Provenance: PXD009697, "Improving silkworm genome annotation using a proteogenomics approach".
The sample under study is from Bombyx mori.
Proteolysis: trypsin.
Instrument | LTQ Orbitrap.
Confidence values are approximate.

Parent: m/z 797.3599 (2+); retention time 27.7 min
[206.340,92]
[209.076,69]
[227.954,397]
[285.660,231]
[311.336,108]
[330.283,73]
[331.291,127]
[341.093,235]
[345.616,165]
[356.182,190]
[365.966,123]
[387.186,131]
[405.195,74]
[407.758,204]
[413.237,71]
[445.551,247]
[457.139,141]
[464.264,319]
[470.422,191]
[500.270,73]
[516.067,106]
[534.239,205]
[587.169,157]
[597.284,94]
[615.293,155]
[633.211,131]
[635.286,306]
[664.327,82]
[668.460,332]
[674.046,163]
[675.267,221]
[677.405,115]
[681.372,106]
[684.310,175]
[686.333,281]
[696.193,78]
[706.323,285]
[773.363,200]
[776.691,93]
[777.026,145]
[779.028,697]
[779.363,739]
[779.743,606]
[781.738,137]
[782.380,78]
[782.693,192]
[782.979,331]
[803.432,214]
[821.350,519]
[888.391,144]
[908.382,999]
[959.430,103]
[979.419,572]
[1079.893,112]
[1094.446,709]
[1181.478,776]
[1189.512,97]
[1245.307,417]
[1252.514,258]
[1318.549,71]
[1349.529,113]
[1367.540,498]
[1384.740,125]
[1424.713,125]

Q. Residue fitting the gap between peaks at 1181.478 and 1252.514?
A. The gap is 71.036, which matches alanine (A), residue mass 71.037.

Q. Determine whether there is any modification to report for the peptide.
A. Negative.

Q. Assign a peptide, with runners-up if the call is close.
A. LLDASDASDATEEEK
Confidence: confident, 99%

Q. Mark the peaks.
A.
y3+ +EEK: 405.20
y4+ +E: 534.24
y5+ +T: 635.29
y6+ +A: 706.32
y7+ +D: 821.35
y8+ +S: 908.38
y9+ +A: 979.42
y10+ +D: 1094.45
y11+ +S: 1181.48
y12+ +A: 1252.51
y13+ +D: 1367.54
b4+: 413.24
b5+ +S: 500.27
b6+ +D: 615.29
b7+ +A: 686.33
b8+ +S: 773.36
b9+ +D: 888.39
b10+ +A: 959.43
b12+ +TE: 1189.51
b13+ +E: 1318.55
y3-H2O+: 387.19
y13-H2O+: 1349.53
y13-H2O++: 675.27
b6-H2O+: 597.28

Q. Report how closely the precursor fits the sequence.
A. The computed m/z is 797.3599; the error is therefore -0.1 ppm.

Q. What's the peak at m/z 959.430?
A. The peak at m/z 959.430 comes from b10+, that is, the first 10 residues (LLDASDASDA), charge 1+.

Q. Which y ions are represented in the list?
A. y3, y4, y5, y6, y7, y8, y9, y10, y11, y12 and y13.